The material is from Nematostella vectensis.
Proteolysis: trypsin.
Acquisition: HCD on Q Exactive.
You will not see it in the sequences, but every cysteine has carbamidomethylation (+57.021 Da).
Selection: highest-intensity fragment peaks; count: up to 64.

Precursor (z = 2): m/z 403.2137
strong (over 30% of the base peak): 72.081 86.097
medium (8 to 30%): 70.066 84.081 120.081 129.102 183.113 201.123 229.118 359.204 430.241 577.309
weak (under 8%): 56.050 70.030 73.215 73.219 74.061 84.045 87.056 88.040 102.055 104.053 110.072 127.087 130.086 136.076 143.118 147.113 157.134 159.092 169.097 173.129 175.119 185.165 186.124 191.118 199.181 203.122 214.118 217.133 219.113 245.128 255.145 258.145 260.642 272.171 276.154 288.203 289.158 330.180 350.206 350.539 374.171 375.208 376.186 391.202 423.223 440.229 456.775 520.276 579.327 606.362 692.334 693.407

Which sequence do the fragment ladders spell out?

Precursor (2+) at m/z 403.2137: neutral mass 804.413 Da.

Start at 19.018 (water plus a proton) and follow the y series from the C-terminus:
y1 175.119: +156.101 = R
y2 272.171: +97.052 = P
y3 359.204: +87.033 = S
y4 430.241: +71.037 = A
y5 577.309: +147.068 = F
y6 692.334: +115.025 = D
From: last y ion; to: whole peptide (MH+); difference: 113.09 = L/I

b-ion ladder, read starting at the N-terminus, from a single proton (1.007):
b2 229.118: +228.111 = possibly D + L/I, or E + V, or M + P
b3 376.186: +147.068 = F

LDFASPR matches; calculated mass 804.413 Da. The masses do not tell L from I, so that choice is not read from the ladders.

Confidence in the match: confident, 99%
Fragment assignments:
immonium P	70.066
immonium L/I	86.097
immonium D	88.040
immonium F	120.081
y1	175.119
internal-FA-CO	191.118
a2	201.123
internal-FA	219.113
b2	229.118
y2-NH3	255.145
y2	272.171
y5++	289.158
y3	359.204
b3	376.186
y4	430.241
y5	577.309
y6	692.334